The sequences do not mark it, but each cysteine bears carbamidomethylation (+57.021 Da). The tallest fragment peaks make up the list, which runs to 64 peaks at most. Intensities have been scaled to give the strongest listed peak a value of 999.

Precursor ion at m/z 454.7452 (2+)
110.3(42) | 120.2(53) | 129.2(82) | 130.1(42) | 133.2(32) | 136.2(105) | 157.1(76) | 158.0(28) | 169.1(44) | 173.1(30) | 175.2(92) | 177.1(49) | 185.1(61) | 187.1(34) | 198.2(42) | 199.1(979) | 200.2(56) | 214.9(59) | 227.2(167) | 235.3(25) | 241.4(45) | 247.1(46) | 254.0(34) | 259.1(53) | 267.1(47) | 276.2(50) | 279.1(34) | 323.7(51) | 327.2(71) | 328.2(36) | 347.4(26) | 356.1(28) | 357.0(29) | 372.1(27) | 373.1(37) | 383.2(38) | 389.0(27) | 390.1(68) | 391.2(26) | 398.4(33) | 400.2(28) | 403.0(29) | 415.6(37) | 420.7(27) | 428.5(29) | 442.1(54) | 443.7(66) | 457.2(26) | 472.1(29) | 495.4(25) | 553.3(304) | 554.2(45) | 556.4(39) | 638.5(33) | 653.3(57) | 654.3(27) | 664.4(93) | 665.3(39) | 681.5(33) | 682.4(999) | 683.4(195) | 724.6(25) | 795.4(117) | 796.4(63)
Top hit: LIEYNTR
Confidence in the match: near certain, 99%
Modifications: none
Molecular formula: C40H65N11O13
Explained intensity: 63%
Cleavages seen: 6 of 6
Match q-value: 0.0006
Protein match: Phosphoribosylamine--glycine ligase (purD, A0AAX3WDQ7)
Position in protein: 282-288
Species: Methylorubrum extorquens
Observed mass: 907.476 Da
Ion assignments: 682.4 (y5) | 199.1 (a2) | 553.3 (y4) | 683.4 (y5 isotope) | 227.2 (b2) | 795.4 (y6) | 136.2 (imm. Y) | 664.4 (y5-H2O) | 175.2 (y1) | 157.1 (y1-H2O) | 390.1 (y3) | 796.4 (y6 isotope) | 276.2 (y2) | 554.2 (y4 isotope)

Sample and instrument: The material is from Methylorubrum extorquens PA1. Sample conditions: strain: PA1; material: bacterial cells. Digestion was done with trypsin. Mass spectrometer: Orbitrap Fusion. Fragmentation method: HCD. Fragment tolerance: 0.5 m/z.